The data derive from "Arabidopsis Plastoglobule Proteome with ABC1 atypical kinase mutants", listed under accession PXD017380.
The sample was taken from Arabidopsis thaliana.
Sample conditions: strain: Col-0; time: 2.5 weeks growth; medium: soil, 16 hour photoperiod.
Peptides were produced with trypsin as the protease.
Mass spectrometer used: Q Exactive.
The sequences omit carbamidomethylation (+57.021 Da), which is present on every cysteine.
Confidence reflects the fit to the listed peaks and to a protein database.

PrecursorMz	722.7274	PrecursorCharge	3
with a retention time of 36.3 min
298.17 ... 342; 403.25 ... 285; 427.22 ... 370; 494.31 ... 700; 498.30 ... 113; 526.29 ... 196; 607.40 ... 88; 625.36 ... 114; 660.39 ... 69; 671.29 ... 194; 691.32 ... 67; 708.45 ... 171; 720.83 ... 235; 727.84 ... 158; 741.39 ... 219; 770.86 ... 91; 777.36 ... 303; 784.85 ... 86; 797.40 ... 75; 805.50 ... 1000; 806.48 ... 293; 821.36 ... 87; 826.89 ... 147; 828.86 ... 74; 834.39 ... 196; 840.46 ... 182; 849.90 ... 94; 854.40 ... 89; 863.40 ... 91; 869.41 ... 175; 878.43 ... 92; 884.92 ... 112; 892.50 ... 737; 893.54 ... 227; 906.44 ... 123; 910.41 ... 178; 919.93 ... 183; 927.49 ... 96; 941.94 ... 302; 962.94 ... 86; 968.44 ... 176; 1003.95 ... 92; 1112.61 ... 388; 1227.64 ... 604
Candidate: WKPLTDVVDGYSPTLPHLK
Reliability: 90%
Modified residues: none; Formula: C102H156N24O28; Precursor error: +3.8 ppm; Intensity explained: 45%; Backbone bonds with an ion: 8 of 18
Marked peaks: 805.50 = y7, 494.31 = y4, 1227.64 = y11, 1112.61 = y10, 427.22 = int PLTD, 403.25 = y7^2, 741.39 = b6, 526.29 = int PLTDV, 840.46 = b7, 708.45 = y6, 625.36 = int PLTDVV, 607.40 = y5